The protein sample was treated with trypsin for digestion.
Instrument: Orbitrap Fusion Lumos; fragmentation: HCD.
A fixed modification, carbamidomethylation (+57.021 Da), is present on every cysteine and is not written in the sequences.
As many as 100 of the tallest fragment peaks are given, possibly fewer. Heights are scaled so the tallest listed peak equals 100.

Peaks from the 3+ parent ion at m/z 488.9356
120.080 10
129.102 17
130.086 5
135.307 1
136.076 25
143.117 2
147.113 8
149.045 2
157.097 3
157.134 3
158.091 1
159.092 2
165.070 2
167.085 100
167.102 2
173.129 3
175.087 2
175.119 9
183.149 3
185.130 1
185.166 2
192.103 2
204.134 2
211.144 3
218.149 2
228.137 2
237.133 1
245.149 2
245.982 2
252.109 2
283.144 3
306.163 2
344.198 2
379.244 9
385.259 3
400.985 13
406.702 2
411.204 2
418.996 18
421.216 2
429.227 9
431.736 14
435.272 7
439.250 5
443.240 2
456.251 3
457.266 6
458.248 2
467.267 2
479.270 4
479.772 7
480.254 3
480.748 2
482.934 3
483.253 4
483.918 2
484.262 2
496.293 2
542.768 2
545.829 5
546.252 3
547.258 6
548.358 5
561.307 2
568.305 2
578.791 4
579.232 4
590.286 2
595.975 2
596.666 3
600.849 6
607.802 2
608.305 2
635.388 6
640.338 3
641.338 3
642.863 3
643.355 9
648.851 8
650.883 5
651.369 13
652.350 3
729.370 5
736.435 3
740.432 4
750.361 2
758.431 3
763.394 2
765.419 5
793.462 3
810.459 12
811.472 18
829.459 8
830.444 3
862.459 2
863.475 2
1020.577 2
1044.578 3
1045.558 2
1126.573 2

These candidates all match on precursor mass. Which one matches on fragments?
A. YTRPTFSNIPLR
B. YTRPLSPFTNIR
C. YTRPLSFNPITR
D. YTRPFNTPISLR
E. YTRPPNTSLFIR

Candidate E. Series b and y, matched ions: 6 for A, 5 for B, 5 for C, 5 for D and 10 for E.

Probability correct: 0.99
Fragment ions: 175.119 -> y1; 435.272 -> y3; 548.358 -> y4; 635.388 -> y5; 736.435 -> y6; 1044.578 -> y9; 600.849 -> y10²⁺; 651.369 -> y11²⁺; 421.216 -> b3; 729.370 -> b6; 158.091 -> y1-NH3; 642.863 -> y11-NH3²⁺; 406.702 -> b7-H2O²⁺; 482.934 -> precursor-H2O³⁺; 483.253 -> precursor-NH3³⁺; 120.080 -> immonium F; 136.076 -> immonium Y